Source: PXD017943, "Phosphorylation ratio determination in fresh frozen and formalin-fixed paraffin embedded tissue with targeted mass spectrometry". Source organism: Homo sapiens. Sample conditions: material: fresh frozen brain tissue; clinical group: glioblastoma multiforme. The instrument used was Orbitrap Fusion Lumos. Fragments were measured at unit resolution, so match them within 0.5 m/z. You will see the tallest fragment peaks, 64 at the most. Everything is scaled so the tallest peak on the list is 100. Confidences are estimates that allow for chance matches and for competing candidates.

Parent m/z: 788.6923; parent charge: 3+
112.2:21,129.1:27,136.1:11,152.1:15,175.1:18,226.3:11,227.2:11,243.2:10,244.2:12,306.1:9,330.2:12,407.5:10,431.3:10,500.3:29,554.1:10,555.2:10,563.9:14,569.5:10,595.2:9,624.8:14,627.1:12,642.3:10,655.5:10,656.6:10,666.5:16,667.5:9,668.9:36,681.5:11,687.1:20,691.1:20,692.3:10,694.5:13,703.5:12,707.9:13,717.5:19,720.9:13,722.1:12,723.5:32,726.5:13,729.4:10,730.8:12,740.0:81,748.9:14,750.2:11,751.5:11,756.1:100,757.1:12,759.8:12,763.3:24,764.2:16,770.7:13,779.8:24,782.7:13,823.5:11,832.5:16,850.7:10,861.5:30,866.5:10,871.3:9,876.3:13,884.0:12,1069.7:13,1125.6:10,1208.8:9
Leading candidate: KDDALELQSHAKS(+79.97)PPS(+79.97)PVER
Reliability: high
Lower-ranked matches: KDDALELQS(+79.97)HAKSPPS(+79.97)PVER - very low
Localization is not certain.
Modifications: phosphorylation on S13 and phosphorylation on S16
Theoretical neutral mass: 2363.0560 Da
Error: -0.4 ppm
Intensity explained: 32%
Bond coverage: 7 of 19
Source protein: A-kinase anchor protein 12 (AKAP12, Q02952)
Protein positions: 1316-1335
Measured neutral mass: 2363.055 Da
Order not fixed by the main ion series: K1-D2, D3-Q8, S9-A11, P14-S16, P17-E19
Fragment annotation, taking the likeliest candidate:
112.2:21 [none],129.1:27 [none],136.1:11 [none],152.1:15 [none],175.1:18 [y1],226.3:11 [none],227.2:11 [none],243.2:10 [none],244.2:12 [b2],306.1:9 [none],330.2:12 [none],407.5:10 [none],431.3:10 [y7^2],500.3:29 [y4],554.1:10 [none],555.2:10 [none],563.9:14 [none],569.5:10 [none],595.2:9 [none],624.8:14 [none],627.1:12 [none],642.3:10 [none],655.5:10 [none],656.6:10 [none],666.5:16 [none],667.5:9 [none],668.9:36 [b12^2],681.5:11 [none],687.1:20 [none],691.1:20 [none],692.3:10 [none],694.5:13 [none],703.5:12 [b13-98^2],707.9:13 [y18^3],717.5:19 [none],720.9:13 [none],722.1:12 [none],723.5:32 [none],726.5:13 [y12^2],729.4:10 [none],730.8:12 [none],740.0:81 [none],748.9:14 [none],750.2:11 [none],751.5:11 [none],756.1:100 [precursor-98^3],757.1:12 [none],759.8:12 [none],763.3:24 [y7-98],764.2:16 [none],770.7:13 [none],779.8:24 [none],782.7:13 [precursor-18^3],823.5:11 [none],832.5:16 [none],850.7:10 [none],861.5:30 [y7],866.5:10 [none],871.3:9 [none],876.3:13 [none],884.0:12 [b16-98^2],1069.7:13 [y19-98^2],1125.6:10 [none],1208.8:9 [b11]